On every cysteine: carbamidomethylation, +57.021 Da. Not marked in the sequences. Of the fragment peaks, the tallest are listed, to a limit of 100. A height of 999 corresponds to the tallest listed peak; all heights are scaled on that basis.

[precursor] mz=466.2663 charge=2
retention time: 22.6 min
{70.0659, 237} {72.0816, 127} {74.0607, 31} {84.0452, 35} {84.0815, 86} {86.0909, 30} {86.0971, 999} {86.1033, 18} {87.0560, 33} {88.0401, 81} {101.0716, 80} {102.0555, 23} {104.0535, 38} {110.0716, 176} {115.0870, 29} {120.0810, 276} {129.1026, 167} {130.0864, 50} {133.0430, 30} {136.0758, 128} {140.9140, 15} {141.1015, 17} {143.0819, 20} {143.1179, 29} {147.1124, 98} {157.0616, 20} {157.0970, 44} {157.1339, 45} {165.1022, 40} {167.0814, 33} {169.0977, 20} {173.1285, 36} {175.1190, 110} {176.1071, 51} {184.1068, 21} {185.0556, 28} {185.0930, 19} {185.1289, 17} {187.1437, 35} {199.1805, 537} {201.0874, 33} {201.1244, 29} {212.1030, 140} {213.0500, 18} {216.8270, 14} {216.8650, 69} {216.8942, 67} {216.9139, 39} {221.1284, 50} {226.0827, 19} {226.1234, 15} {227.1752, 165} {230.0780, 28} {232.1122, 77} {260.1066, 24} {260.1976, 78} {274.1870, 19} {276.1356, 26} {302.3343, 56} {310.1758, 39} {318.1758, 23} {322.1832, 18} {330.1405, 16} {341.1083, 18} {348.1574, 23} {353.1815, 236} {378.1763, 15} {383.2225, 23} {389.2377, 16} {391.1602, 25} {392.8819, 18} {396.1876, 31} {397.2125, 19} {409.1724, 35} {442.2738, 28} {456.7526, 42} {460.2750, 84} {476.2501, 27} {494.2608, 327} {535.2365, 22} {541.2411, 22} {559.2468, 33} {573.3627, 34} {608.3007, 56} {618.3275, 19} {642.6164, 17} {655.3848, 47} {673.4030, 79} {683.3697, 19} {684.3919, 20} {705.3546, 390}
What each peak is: {"147.1124": "y1", "310.1758": "y2", "494.2608": "y4", "608.3007": "y5", "705.3546": "y6", "353.1815": "y6^2", "227.1752": "b2", "129.1026": "y1-H2O", "130.0864": "y1-NH3", "476.2501": "y4-H2O", "199.1805": "a2", "157.0970": "internal-PS-CO", "167.0814": "internal-PS-H2O", "184.1068": "internal-PN-CO", "185.0930": "internal-PS", "212.1030": "internal-PN", "348.1574": "internal-PSY", "396.1876": "internal-PNPS", "559.2468": "internal-PNPSY", "70.0659": "P immonium", "84.0815": "K-NH3 immonium", "86.0971": "L/I immonium", "87.0560": "N immonium", "136.0758": "Y immonium"}
Leading candidate: ILPNPSYK 99%
Bonds covered: 5 of 7 | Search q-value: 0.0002 | Stretches of unproven order: P5-S6

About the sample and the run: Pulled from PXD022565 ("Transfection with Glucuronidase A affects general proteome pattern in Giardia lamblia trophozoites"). Source species: Giardia duodenalis assemblage B. Experimental condition: strain: WBC6; material: trophozoites; genotype: wild type (untransfected); medium: modified TYI-S-33. The proteins were cleaved with trypsin. Measured on Q Exactive HF (HCD).